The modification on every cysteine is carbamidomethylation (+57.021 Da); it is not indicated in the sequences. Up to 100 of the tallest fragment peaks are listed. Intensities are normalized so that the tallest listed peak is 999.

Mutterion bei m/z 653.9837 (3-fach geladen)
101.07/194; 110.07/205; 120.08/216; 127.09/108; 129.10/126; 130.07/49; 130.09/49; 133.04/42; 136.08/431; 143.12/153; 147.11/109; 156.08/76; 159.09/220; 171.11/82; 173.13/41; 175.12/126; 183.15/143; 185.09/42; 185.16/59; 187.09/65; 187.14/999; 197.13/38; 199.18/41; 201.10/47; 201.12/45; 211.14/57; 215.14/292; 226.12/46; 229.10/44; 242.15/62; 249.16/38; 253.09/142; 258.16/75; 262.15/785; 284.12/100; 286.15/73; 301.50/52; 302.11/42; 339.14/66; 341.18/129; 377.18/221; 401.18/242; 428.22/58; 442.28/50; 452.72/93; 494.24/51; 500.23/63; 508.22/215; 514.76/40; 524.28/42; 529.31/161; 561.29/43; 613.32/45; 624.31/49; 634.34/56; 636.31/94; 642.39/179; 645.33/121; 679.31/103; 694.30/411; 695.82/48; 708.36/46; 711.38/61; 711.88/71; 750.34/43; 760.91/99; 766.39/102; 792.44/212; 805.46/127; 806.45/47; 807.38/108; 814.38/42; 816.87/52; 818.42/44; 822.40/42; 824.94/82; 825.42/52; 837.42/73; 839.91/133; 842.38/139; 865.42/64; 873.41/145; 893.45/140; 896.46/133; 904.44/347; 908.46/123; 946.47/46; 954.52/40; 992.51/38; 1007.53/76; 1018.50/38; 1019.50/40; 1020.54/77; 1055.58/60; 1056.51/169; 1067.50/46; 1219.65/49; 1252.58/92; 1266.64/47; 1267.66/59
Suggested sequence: TLLDQHGQYPIWMN[Deamidated]SR (confidence 99%)
Modified residues: deamidation on N14 | Mass error: -0.8 ppm | Explained intensity: 50% | Backbone bonds with an ion: 11 of 15 | Precursor neutral mass: 1958.929 Da | Order not shown by the fragments: T1-L2, D4-H6, G7-Q8
Identified fragments:
- y1 +R, 175.12
- y2 +S, 262.15
- y3 +N[Deamidated], 377.18
- y4 +M, 508.22
- y5 +W, 694.30
- y6 +I, 807.38
- y7 +P, 904.44
- y7^2+, 452.72
- y8 +Y, 1067.50
- y10 +GQ, 1252.58
- y13^2+ +DQH, 816.87
- y14^2+ +L, 873.41
- b2 +TL, 215.14
- b6, 708.36
- b8 +GQ, 893.45
- b9 +Y, 1056.51
- b11 +PI, 1266.64
- y5-17^2+, 339.14
- y12-18^2+, 750.34
- b2-18, 197.13
- a2, 187.14
- internal PI-28, 183.15
- internal PI, 211.14
- internal LDQH, 494.24
- imm Q, 101.07
- imm H, 110.07
- imm Y, 136.08
- imm W, 159.09

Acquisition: Recorded for this sample: organism: Gallus gallus; fraction: high-pH fraction 7. The digesting enzyme was trypsin. MS/MS on Q Exactive, fragmentation by HCD.